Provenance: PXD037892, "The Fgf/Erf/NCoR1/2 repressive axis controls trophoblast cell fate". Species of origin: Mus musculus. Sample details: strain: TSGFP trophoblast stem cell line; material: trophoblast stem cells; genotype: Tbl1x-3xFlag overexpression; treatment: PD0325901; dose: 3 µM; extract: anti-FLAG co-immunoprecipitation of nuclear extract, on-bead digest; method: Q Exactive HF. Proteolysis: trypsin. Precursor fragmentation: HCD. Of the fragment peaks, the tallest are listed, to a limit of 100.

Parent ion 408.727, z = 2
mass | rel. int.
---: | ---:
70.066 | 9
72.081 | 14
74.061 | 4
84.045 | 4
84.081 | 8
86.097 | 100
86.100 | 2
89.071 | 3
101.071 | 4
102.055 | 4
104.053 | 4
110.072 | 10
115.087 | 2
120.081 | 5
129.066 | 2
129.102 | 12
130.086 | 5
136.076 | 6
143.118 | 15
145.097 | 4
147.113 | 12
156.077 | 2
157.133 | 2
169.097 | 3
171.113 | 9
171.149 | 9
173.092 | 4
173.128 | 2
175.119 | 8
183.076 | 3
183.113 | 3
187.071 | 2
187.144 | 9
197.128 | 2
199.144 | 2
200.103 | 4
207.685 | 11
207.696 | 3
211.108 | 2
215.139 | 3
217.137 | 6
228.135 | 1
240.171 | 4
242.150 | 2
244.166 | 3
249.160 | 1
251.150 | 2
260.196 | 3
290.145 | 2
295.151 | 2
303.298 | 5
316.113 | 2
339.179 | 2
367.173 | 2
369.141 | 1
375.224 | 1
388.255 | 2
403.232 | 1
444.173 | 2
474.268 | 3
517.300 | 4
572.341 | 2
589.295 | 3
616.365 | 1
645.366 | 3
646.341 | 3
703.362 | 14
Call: LGEEQLK
Est. probability: 0.99
Modifications: none | Bonds covered: 6 of 6 | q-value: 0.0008 | Precursor neutral mass: 815.439 Da
What each peak is: 147.11 [y1+]; 260.20 [y2+]; 388.26 [y3+]; 517.30 [y4+]; 646.34 [y5+]; 703.36 [y6+]; 171.11 [b2+]; 129.10 [y1-H2O+]; 130.09 [y1-NH3+]; 143.12 [a2+]; 187.07 [internal GE]; 242.15 [internal QL]; 316.11 [internal GEE]; 444.17 [internal GEEQ]; 84.05 [immonium E-H2O]; 84.08 [immonium K-NH3]; 86.10 [immonium L/I]; 101.07 [immonium Q]; 102.06 [immonium E]